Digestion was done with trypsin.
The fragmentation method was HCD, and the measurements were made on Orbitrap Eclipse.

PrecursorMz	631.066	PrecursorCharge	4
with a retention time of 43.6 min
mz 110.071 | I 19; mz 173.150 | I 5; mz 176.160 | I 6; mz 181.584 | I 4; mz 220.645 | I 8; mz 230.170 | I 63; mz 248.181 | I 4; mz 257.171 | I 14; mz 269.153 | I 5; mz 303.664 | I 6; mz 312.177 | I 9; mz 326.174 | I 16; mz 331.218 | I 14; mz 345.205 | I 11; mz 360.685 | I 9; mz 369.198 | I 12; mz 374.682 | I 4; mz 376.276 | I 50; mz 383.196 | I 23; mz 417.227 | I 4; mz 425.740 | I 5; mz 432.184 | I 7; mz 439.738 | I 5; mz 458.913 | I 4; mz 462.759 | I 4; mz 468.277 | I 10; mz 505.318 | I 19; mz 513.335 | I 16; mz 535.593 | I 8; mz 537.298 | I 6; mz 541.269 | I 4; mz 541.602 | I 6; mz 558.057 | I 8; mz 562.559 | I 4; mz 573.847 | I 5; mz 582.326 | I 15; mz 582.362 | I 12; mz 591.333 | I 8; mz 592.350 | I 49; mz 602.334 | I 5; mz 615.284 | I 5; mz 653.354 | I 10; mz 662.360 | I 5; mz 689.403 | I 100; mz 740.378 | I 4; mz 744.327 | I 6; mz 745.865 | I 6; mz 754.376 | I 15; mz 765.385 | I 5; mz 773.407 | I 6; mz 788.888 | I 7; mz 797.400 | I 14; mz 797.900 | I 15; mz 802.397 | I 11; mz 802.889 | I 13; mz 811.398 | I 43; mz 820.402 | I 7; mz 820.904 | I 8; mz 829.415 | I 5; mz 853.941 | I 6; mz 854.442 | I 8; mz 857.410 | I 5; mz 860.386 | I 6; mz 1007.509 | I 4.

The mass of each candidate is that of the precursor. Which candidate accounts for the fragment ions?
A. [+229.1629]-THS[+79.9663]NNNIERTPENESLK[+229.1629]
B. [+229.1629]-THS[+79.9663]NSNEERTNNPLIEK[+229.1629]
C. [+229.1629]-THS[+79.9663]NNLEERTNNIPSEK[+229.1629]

C
Match counts for b and y ions: 4 for A, 4 for B and 10 for C.

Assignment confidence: almost certain, 99%
Fragment matches:
110.07 → H immonium
230.17 → intact tag
269.15 → b3-H3PO4++
326.17 → b4-H3PO4++
331.22 → b1
345.21 → y4++
376.28 → y1
383.20 → b5-H3PO4++
432.18 → b5++
439.74 → b6-H3PO4++
468.28 → b2
505.32 → y2
537.30 → b3-H3PO4
592.35 → y3
689.40 → y4
754.38 → b11-H3PO4++
765.39 → b5-H3PO4
773.41 → y11++
811.40 → b12-H3PO4++
860.39 → b12++
1007.51 → b7-H3PO4